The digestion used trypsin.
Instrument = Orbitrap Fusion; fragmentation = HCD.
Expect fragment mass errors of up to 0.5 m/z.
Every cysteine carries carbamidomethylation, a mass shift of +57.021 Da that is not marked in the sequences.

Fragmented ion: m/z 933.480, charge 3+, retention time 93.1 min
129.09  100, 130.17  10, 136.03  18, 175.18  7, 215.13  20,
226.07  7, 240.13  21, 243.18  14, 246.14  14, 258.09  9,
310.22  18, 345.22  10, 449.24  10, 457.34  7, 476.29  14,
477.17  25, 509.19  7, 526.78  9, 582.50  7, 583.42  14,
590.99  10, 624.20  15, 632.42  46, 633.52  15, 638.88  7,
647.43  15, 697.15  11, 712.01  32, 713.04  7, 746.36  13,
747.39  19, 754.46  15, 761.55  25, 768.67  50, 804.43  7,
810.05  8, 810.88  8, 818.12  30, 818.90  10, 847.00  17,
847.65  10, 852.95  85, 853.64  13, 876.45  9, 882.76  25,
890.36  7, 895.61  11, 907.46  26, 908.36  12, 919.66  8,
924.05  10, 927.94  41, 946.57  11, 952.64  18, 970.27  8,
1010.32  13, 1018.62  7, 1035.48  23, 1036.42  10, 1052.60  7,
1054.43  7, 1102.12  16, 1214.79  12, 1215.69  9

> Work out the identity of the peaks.
175.18	y1
246.14	y2
345.22	y3
476.29	y4
632.42	y6
747.39	y7
907.46	y8
1035.48	y9
952.64	y16^2
1010.32	y17^2
1102.12	y19^2
1214.79	y21^2
852.95	y22^3
243.18	b2
895.61	b8
526.78	b9^2
647.43	b11^2
712.01	b12^2
768.67	b13^2
882.76	b15^2
946.57	b16^2
215.13	a2
818.12	b14^2 or y14^2
633.52	y6 iso1
908.36	y8 iso1
1036.42	y9 iso1

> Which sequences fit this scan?
IEKPQAIDRLEEIVEQCDGVMVAR, probability 99%

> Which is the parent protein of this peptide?
Pyruvate kinase (pyk, A0A7Y7QX48, Sphingomonas sanguinis), residues 223 to 246 (not unique: other genes encoding it, 3).

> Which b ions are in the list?
b2, b8, b9, b11, b12, b13, b15 and b16.

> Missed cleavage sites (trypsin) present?
1 skipped, after R9.